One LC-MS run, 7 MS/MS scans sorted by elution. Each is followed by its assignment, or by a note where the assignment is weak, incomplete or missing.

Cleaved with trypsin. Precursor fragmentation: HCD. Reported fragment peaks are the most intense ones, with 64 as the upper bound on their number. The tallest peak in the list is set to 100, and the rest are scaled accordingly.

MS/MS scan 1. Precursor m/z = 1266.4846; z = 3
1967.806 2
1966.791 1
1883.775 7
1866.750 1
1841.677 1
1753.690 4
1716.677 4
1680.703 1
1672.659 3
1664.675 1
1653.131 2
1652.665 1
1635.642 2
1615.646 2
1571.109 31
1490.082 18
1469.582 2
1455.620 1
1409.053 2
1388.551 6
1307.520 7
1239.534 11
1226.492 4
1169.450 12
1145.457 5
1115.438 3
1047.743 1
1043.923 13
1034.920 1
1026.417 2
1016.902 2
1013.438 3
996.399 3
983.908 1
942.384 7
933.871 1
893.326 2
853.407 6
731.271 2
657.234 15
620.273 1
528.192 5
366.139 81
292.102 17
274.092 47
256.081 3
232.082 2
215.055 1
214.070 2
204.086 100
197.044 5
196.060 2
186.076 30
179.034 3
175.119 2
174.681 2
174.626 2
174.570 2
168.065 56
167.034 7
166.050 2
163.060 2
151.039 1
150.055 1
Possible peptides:
#1 GPN[+1913.6770]C[+57.0215]SEPEC[+57.0215]PGNC[+57.0215]HLR (confidence 90%)
Fragment ions:
1967.806 2 = ?
1966.791 1 = ?
1883.775 7 = Y0
1866.750 1 = ?
1841.677 1 = ?
1753.690 4 = ?
1716.677 4 = ?
1680.703 1 = ?
1672.659 3 = ?
1664.675 1 = ?
1653.131 2 = ?
1652.665 1 = ?
1635.642 2 = ?
1615.646 2 = y13
1571.109 31 = ?
1490.082 18 = ?
1469.582 2 = ?
1455.620 1 = y12
1409.053 2 = ?
1388.551 6 = Y5(2+)
1307.520 7 = Y4(2+)
1239.534 11 = y10
1226.492 4 = Y3(2+)
1169.450 12 = ?
1145.457 5 = Y2(2+)
1115.438 3 = ?
1047.743 1 = ?
1043.923 13 = Y1(2+)
1034.920 1 = ?
1026.417 2 = ?
1016.902 2 = ?
1013.438 3 = y8
996.399 3 = y8-17
983.908 1 = ?
942.384 7 = Y0(2+)
933.871 1 = ?
893.326 2 = ?
853.407 6 = y7
731.271 2 = ?
657.234 15 = oxonium HexHexNAcNeuAc
620.273 1 = y10(2+)
528.192 5 = oxonium Hex2HexNAc
366.139 81 = oxonium HexHexNAc
292.102 17 = oxonium NeuAc
274.092 47 = oxonium NeuAc-H2O
256.081 3 = ?
232.082 2 = ?
215.055 1 = ?
214.070 2 = ?
204.086 100 = oxonium HexNAc
197.044 5 = ?
196.060 2 = ?
186.076 30 = oxonium HexNAc-H2O
179.034 3 = ?
175.119 2 = y1
174.681 2 = ?
174.626 2 = ?
174.570 2 = ?
168.065 56 = oxonium HexNAc-2H2O
167.034 7 = ?
166.050 2 = ?
163.060 2 = ?
151.039 1 = ?
150.055 1 = ?

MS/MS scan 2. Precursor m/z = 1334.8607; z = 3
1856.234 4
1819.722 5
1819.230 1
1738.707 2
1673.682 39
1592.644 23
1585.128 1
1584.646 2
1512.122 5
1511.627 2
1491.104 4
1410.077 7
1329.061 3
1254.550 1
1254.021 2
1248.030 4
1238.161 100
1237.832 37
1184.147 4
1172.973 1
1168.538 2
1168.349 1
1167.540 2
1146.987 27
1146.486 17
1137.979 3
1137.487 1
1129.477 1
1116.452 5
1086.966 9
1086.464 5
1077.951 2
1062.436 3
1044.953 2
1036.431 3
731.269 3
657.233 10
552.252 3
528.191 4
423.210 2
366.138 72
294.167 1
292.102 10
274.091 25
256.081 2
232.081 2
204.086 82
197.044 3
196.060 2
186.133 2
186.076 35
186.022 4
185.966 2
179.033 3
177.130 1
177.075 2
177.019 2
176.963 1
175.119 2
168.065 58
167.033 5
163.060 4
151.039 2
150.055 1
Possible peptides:
#1 RHEEGHMLNC[+57.0215]TC[+57.0215]FGQGR plus an N-glycan near 1914 Da; its composition is open (confidence 90%)
Fragment ions:
1856.234 4 = ?
1819.722 5 = ?
1819.230 1 = ?
1738.707 2 = ?
1673.682 39 = ?
1592.644 23 = ?
1585.128 1 = ?
1584.646 2 = ?
1512.122 5 = ?
1511.627 2 = ?
1491.104 4 = Y5(2+)
1410.077 7 = Y4(2+)
1329.061 3 = Y3(2+)
1254.550 1 = ?
1254.021 2 = ?
1248.030 4 = Y2(2+)
1238.161 100 = ?
1237.832 37 = ?
1184.147 4 = ?
1172.973 1 = ?
1168.538 2 = ?
1168.349 1 = ?
1167.540 2 = ?
1146.987 27 = Y1(2+) iso1
1146.486 17 = Y1(2+)
1137.979 3 = ?
1137.487 1 = ?
1129.477 1 = ?
1116.452 5 = ?
1086.966 9 = ?
1086.464 5 = ?
1077.951 2 = ?
1062.436 3 = ?
1044.953 2 = Y0(2+)
1036.431 3 = ?
731.269 3 = ?
657.233 10 = oxonium HexHexNAcNeuAc
552.252 3 = b4
528.191 4 = oxonium Hex2HexNAc
423.210 2 = b3
366.138 72 = oxonium HexHexNAc
294.167 1 = b2
292.102 10 = oxonium NeuAc
274.091 25 = oxonium NeuAc-H2O
256.081 2 = ?
232.081 2 = ?
204.086 82 = oxonium HexNAc
197.044 3 = ?
196.060 2 = ?
186.133 2 = ?
186.076 35 = oxonium HexNAc-H2O
186.022 4 = ?
185.966 2 = ?
179.033 3 = ?
177.130 1 = ?
177.075 2 = ?
177.019 2 = ?
176.963 1 = ?
175.119 2 = y1
168.065 58 = oxonium HexNAc-2H2O
167.033 5 = ?
163.060 4 = ?
151.039 2 = ?
150.055 1 = ?

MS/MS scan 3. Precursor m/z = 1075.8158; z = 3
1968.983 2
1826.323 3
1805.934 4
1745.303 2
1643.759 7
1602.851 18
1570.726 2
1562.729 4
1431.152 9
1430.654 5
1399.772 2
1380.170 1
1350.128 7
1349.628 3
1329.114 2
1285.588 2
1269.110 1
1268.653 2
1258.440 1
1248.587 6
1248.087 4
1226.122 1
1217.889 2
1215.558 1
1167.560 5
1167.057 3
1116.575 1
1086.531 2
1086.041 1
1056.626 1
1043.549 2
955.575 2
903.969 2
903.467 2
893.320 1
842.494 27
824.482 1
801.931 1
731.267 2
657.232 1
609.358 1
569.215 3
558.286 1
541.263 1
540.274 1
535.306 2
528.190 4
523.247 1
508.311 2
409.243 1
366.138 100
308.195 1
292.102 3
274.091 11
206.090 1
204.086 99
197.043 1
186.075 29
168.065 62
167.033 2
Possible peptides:
#1 ASNATLPPITVTSK carrying about 1826 Da of N-glycan of unsettled composition (confidence 90%)
Fragment ions:
1968.983 2 = ?
1826.323 3 = ?
1805.934 4 = Y2
1745.303 2 = ?
1643.759 7 = ?
1602.851 18 = Y1
1570.726 2 = ?
1562.729 4 = ?
1431.152 9 = ?
1430.654 5 = ?
1399.772 2 = Y0
1380.170 1 = ?
1350.128 7 = ?
1349.628 3 = ?
1329.114 2 = ?
1285.588 2 = ?
1269.110 1 = ?
1268.653 2 = ?
1258.440 1 = ?
1248.587 6 = ?
1248.087 4 = ?
1226.122 1 = ?
1217.889 2 = ?
1215.558 1 = ?
1167.560 5 = ?
1167.057 3 = ?
1116.575 1 = ?
1086.531 2 = ?
1086.041 1 = ?
1056.626 1 = y10
1043.549 2 = ?
955.575 2 = y9
903.969 2 = Y2(2+) iso1
903.467 2 = Y2(2+)
893.320 1 = ?
842.494 27 = y8
824.482 1 = y8-18
801.931 1 = Y1(2+)
731.267 2 = ?
657.232 1 = ?
609.358 1 = int PPITVT
569.215 3 = ?
558.286 1 = b6
541.263 1 = b6-17
540.274 1 = b6-18
535.306 2 = y5
528.190 4 = oxonium Hex2HexNAc
523.247 1 = ?
508.311 2 = int PPITV
409.243 1 = int TLPP
366.138 100 = oxonium HexHexNAc
308.195 1 = int LPP
292.102 3 = ?
274.091 11 = ?
206.090 1 = ?
204.086 99 = oxonium HexNAc
197.043 1 = ?
186.075 29 = oxonium HexNAc-H2O
168.065 62 = oxonium HexNAc-2H2O
167.033 2 = ?

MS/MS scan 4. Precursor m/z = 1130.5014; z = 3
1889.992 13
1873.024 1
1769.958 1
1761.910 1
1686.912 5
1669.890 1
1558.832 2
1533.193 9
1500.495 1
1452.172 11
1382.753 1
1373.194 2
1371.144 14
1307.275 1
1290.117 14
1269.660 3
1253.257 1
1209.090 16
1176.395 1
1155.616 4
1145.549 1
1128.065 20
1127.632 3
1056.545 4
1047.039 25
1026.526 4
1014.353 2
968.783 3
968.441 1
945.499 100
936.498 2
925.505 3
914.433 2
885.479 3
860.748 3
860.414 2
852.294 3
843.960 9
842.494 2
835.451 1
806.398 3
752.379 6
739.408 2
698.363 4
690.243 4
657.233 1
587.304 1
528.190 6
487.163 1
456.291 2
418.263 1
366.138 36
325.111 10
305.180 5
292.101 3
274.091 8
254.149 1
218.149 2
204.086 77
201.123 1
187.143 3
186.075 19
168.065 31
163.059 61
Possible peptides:
#1 VTVRPGESVMVNISAK plus an N-glycan near 1703 Da; its composition is open (confidence 90%)
Fragment ions:
1889.992 13 = Y1
1873.024 1 = ?
1769.958 1 = ?
1761.910 1 = ?
1686.912 5 = Y0
1669.890 1 = ?
1558.832 2 = ?
1533.193 9 = ?
1500.495 1 = ?
1452.172 11 = ?
1382.753 1 = b13
1373.194 2 = ?
1371.144 14 = ?
1307.275 1 = ?
1290.117 14 = Y5(2+)
1269.660 3 = b12
1253.257 1 = ?
1209.090 16 = Y4(2+)
1176.395 1 = ?
1155.616 4 = b11
1145.549 1 = ?
1128.065 20 = Y3(2+)
1127.632 3 = ?
1056.545 4 = b10
1047.039 25 = Y2(2+)
1026.526 4 = ?
1014.353 2 = ?
968.783 3 = ?
968.441 1 = ?
945.499 100 = Y1(2+)
936.498 2 = ?
925.505 3 = b9
914.433 2 = ?
885.479 3 = ?
860.748 3 = Y5(3+) iso1
860.414 2 = Y5(3+)
852.294 3 = ?
843.960 9 = Y0(2+)
842.494 2 = ?
835.451 1 = ?
806.398 3 = Y4(3+)
752.379 6 = Y3(3+)
739.408 2 = b7
698.363 4 = Y2(3+)
690.243 4 = ?
657.233 1 = ?
587.304 1 = ?
528.190 6 = oxonium Hex2HexNAc
487.163 1 = ?
456.291 2 = b4
418.263 1 = y4
366.138 36 = oxonium HexHexNAc
325.111 10 = ?
305.180 5 = y3
292.101 3 = ?
274.091 8 = ?
254.149 1 = ?
218.149 2 = y2
204.086 77 = oxonium HexNAc
201.123 1 = b2
187.143 3 = ?
186.075 19 = oxonium HexNAc-H2O
168.065 31 = oxonium HexNAc-2H2O
163.059 61 = ?

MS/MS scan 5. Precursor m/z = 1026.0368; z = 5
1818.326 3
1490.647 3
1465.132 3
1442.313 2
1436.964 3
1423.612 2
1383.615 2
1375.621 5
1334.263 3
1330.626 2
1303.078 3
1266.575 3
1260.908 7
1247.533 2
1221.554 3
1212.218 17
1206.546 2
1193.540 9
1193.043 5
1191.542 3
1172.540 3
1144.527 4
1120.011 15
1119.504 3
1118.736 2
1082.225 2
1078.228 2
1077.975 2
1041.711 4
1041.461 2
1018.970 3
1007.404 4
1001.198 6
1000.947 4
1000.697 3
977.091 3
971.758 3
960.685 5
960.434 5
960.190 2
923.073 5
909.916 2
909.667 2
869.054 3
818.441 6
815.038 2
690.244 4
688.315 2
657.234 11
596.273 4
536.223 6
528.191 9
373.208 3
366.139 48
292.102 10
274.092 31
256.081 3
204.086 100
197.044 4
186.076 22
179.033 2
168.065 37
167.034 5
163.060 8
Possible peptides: no confident match

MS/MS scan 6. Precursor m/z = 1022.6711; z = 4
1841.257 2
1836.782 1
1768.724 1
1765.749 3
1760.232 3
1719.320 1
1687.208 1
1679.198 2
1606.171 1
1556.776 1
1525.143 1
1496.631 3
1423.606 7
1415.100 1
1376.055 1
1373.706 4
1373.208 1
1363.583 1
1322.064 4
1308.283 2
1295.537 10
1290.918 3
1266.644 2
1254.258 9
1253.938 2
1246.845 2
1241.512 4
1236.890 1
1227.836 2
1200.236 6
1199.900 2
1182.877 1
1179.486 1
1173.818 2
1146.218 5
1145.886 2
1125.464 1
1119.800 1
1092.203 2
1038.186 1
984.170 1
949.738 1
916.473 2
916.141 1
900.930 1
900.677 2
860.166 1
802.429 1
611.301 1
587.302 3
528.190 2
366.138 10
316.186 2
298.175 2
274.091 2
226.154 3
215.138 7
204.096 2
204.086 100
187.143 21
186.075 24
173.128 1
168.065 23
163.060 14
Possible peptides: unknown

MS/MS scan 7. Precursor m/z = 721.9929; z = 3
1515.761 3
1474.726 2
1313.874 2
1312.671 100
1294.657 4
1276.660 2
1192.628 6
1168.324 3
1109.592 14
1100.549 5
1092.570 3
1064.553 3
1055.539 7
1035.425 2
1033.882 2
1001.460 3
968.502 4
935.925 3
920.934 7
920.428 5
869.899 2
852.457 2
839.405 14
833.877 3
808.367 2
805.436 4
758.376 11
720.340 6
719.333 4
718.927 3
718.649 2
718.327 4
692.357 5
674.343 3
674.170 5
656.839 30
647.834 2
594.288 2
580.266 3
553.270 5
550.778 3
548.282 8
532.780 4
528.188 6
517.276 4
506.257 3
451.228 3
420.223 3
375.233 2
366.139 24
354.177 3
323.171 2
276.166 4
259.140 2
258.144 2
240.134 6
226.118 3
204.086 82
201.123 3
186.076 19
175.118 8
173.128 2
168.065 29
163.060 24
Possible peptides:
#1 GSLSYLN[+1054.3700]VTR (confidence 90%)
Fragment ions:
1515.761 3 = Y2
1474.726 2 = ?
1313.874 2 = ?
1312.671 100 = Y1
1294.657 4 = ?
1276.660 2 = ?
1192.628 6 = ?
1168.324 3 = ?
1109.592 14 = Y0
1100.549 5 = ?
1092.570 3 = ?
1064.553 3 = ?
1055.539 7 = ?
1035.425 2 = ?
1033.882 2 = ?
1001.460 3 = Y5(2+)
968.502 4 = ?
935.925 3 = ?
920.934 7 = Y4(2+) iso1
920.428 5 = Y4(2+)
869.899 2 = ?
852.457 2 = y7
839.405 14 = Y3(2+)
833.877 3 = ?
808.367 2 = ?
805.436 4 = ?
758.376 11 = Y2(2+)
720.340 6 = ?
719.333 4 = ?
718.927 3 = ?
718.649 2 = ?
718.327 4 = ?
692.357 5 = ?
674.343 3 = ?
674.170 5 = ?
656.839 30 = Y1(2+)
647.834 2 = ?
594.288 2 = ?
580.266 3 = ?
553.270 5 = ?
550.778 3 = ?
548.282 8 = ?
532.780 4 = ?
528.188 6 = oxonium Hex2HexNAc
517.276 4 = ?
506.257 3 = ?
451.228 3 = ?
420.223 3 = ?
375.233 2 = y3
366.139 24 = oxonium HexHexNAc
354.177 3 = ?
323.171 2 = ?
276.166 4 = y2
259.140 2 = y2-17
258.144 2 = b3
240.134 6 = b3-18
226.118 3 = ?
204.086 82 = oxonium HexNAc
201.123 3 = int SL
186.076 19 = oxonium HexNAc-H2O
175.118 8 = y1
173.128 2 = int SL-28
168.065 29 = oxonium HexNAc-2H2O
163.060 24 = ?